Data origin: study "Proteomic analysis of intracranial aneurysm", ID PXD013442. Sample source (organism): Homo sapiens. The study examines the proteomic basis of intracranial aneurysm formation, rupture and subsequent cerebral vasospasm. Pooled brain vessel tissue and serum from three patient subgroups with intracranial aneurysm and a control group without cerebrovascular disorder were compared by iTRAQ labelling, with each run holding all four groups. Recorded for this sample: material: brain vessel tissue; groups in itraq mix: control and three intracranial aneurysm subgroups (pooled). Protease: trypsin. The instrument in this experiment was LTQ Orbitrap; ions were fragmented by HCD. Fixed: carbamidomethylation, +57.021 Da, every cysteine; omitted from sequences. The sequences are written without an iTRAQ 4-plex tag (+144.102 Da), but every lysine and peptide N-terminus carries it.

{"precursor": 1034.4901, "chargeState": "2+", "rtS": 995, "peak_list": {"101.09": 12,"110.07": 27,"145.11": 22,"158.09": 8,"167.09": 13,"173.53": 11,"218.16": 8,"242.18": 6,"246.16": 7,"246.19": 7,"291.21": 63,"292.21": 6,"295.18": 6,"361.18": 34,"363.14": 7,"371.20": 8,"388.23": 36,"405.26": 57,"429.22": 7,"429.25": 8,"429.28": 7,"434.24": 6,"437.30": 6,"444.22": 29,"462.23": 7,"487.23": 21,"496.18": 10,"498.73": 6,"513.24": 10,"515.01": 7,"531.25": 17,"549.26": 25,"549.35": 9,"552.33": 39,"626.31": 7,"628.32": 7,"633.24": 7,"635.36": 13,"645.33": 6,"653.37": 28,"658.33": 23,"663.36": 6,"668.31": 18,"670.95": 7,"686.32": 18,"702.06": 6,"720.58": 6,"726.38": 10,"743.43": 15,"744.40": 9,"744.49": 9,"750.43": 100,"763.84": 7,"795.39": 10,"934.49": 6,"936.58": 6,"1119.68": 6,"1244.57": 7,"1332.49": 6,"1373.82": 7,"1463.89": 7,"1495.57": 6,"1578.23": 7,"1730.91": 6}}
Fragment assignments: 291.21 y1+ +K, 405.26 y2+ +N, 552.33 y3+ +F, 653.37 y4+ +T, 750.43 y5+ +P, 246.16 b1+ +T, 361.18 b2+ +D, 462.23 b3+ +T, 549.26 b4+ +S, 686.32 b5+ +H, 388.23 y2-NH3+, 635.36 y4-H2O+, 444.22 b3-H2O+, 531.25 b4-H2O+, 668.31 b5-H2O+, 218.16 a1+, 434.24 a3+, 658.33 a5+, 496.18 HDQD internal, 110.07 imm(H), 145.11 intact tag
Match: TDTSHHDQDHPTFNK (near certain)
Molecular formula: C82[13C]6H130N26[15N]2O30; Precursor mass error: +0.3 ppm